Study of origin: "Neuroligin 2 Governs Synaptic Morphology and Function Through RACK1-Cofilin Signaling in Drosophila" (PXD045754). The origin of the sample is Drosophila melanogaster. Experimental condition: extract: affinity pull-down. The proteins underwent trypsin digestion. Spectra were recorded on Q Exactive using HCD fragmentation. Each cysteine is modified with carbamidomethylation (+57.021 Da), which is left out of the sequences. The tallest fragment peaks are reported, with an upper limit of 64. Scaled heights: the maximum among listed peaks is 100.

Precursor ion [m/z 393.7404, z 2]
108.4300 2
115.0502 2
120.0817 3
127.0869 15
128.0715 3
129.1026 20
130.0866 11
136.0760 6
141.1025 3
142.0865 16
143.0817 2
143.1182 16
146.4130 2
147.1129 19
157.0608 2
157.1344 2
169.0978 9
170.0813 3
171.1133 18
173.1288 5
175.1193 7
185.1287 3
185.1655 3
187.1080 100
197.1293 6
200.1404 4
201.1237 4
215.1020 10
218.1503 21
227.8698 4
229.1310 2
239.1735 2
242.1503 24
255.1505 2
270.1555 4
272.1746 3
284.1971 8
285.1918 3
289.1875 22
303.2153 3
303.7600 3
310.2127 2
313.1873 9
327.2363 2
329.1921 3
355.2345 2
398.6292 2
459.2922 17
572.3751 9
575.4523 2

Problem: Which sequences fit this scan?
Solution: DVIGIAAK
Chance of being right: 98%
Also possible: none

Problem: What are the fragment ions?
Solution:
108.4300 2 ?
115.0502 2 ?
120.0817 3 ?
127.0869 15 ?
128.0715 3 ?
129.1026 20 y1-H2O
130.0866 11 y1-NH3
136.0760 6 ?
141.1025 3 ?
142.0865 16 ?
143.0817 2 internal AA
143.1182 16 internal IG-CO
146.4130 2 ?
147.1129 19 y1
157.0608 2 ?
157.1344 2 internal IA-CO
169.0978 9 ?
170.0813 3 ?
171.1133 18 internal IG
173.1288 5 ?
175.1193 7 ?
185.1287 3 internal IA
185.1655 3 ?
187.1080 100 a2
197.1293 6 ?
200.1404 4 y2-H2O
201.1237 4 y2-NH3
215.1020 10 b2
218.1503 21 y2
227.8698 4 ?
229.1310 2 ?
239.1735 2 ?
242.1503 24 internal GIA
255.1505 2 ?
270.1555 4 ?
272.1746 3 ?
284.1971 8 internal IGI
285.1918 3 ?
289.1875 22 y3
303.2153 3 ?
303.7600 3 ?
310.2127 2 ?
313.1873 9 internal GIAA
327.2363 2 ?
329.1921 3 ?
355.2345 2 internal IGIA
398.6292 2 ?
459.2922 17 y5
572.3751 9 y6
575.4523 2 ?

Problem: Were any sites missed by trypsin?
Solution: Missed cleavages: none.

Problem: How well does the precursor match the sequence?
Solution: Theory gives m/z 393.7396; the error is then +2.0 ppm.

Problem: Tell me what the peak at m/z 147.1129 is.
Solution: m/z 147.1129 is assigned as y1, that is, the last residue (K), charge 1+.

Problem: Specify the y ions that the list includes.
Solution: y1, y2, y3, y5 and y6.